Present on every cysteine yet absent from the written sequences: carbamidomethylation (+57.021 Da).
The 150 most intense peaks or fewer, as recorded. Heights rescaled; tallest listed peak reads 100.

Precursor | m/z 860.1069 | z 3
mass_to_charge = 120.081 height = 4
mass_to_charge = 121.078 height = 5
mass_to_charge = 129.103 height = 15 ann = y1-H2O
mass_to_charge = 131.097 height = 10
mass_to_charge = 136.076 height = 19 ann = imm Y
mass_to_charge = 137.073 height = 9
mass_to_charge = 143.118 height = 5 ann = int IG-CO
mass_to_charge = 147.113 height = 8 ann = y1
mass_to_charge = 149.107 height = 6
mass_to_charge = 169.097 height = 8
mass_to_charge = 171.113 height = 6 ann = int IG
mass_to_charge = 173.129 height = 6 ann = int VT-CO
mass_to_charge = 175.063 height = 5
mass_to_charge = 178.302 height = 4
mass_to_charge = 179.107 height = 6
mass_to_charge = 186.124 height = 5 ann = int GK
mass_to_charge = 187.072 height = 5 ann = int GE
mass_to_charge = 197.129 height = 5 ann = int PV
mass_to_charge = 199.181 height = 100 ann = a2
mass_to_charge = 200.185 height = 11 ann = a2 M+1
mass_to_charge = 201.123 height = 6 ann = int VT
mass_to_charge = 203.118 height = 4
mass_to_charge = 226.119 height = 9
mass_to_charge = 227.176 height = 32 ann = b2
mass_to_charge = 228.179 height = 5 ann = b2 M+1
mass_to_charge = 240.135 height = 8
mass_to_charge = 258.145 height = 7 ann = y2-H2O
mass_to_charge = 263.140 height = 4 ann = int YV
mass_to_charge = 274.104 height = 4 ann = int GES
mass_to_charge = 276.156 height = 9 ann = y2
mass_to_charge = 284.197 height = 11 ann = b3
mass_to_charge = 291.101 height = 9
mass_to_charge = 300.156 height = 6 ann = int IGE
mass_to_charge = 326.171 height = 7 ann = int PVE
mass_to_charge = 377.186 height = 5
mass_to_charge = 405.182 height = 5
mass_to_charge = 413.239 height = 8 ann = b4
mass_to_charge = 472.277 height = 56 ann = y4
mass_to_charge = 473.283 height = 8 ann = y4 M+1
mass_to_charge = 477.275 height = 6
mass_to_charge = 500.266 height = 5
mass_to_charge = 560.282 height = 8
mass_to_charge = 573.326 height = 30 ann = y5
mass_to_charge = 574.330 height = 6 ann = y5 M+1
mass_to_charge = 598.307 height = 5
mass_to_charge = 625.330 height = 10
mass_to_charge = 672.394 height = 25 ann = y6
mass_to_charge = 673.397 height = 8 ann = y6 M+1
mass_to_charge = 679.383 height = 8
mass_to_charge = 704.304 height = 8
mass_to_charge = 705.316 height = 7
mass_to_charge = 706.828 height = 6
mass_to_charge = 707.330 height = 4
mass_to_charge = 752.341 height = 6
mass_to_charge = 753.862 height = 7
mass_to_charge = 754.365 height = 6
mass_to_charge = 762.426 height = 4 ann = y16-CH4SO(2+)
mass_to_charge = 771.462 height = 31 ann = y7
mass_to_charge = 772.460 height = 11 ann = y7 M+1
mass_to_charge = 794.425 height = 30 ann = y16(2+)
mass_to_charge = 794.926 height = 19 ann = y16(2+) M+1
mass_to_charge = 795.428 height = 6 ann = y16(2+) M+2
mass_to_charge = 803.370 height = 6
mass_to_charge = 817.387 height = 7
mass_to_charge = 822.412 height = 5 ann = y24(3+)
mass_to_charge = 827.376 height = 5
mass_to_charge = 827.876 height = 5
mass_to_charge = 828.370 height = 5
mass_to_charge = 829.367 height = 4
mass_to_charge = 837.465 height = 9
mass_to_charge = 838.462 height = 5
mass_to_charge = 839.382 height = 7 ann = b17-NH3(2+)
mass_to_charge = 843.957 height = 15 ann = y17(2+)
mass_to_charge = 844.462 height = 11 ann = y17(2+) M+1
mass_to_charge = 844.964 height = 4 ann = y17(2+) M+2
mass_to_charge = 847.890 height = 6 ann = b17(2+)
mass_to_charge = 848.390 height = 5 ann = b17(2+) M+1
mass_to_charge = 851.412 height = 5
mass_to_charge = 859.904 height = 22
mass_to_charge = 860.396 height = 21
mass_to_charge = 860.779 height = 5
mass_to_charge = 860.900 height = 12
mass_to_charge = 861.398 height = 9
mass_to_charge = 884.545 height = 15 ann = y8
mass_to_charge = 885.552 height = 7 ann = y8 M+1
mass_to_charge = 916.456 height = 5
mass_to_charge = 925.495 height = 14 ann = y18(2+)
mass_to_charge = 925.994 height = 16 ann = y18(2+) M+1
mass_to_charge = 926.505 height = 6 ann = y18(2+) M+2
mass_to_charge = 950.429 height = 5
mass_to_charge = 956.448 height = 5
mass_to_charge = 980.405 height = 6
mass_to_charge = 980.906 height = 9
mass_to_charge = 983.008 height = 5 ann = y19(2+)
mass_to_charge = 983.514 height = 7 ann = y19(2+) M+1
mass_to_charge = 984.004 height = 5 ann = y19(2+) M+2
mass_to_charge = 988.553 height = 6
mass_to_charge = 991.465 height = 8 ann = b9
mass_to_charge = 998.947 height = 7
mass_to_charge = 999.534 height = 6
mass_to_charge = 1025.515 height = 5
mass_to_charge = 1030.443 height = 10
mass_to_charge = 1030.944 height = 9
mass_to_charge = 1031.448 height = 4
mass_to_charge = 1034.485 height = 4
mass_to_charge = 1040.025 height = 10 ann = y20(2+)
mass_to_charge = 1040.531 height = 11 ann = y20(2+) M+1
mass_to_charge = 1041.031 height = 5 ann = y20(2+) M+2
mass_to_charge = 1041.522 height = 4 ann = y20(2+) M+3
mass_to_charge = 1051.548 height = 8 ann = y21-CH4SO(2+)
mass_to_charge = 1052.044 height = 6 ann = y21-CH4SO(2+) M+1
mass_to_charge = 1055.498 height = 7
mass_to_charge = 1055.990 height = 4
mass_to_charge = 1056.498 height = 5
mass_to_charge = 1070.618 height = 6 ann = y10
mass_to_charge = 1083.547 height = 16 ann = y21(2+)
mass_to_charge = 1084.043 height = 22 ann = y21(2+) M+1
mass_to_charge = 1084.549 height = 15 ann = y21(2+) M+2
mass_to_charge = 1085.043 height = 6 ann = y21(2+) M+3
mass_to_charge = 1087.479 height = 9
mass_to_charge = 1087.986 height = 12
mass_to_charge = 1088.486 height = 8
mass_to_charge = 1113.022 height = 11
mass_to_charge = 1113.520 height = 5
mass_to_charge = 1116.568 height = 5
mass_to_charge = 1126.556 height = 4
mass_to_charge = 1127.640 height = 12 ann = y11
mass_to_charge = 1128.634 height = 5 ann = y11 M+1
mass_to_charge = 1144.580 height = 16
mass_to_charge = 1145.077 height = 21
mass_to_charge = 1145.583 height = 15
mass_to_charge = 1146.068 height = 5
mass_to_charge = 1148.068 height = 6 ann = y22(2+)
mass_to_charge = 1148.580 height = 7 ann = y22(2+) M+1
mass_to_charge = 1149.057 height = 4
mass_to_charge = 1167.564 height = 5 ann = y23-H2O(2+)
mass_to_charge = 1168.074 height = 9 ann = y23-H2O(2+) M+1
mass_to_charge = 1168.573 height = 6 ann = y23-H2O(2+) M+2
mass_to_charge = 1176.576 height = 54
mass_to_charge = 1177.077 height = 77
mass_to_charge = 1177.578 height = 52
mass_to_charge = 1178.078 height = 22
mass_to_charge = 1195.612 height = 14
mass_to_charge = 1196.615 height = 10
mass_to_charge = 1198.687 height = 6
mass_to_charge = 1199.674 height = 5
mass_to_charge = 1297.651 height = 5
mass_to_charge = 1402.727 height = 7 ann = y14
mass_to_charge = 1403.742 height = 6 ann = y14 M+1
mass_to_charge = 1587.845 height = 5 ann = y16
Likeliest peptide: LIGESNDYVGKGM[+15.9949]AGGEIVVTPVEK 0.99
Modifications: oxidation on M13 | Calculated monoisotopic mass: 2577.2996 Da | Matched intensity: 52% | Cleavages seen: 19 of 24 | Source protein: Ferredoxin-dependent glutamate synthase 1, chloroplastic/mitochondrial (GLU1, Q9ZNZ7) | Species: Arabidopsis thaliana | Precursor neutral mass: 2577.299 Da

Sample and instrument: Species of origin: Arabidopsis thaliana. Arabidopsis transgenic plants expressing TurboID alone or fused to MKK1 or MKK2 were grown with biotin and estradiol, given a short wind treatment, and analysed by proximity-labeling biotinylproteomics with 15N/14N metabolic labeling. The aim was to find proteins near MKK1 and MKK2 in wind force signaling. Recorded for this sample: material: aerial parts; treatment: wind 4 m/s for 5 min; genotype: MKK1-TurboID transgenic. Measurements were performed with Orbitrap Fusion Lumos as the instrument.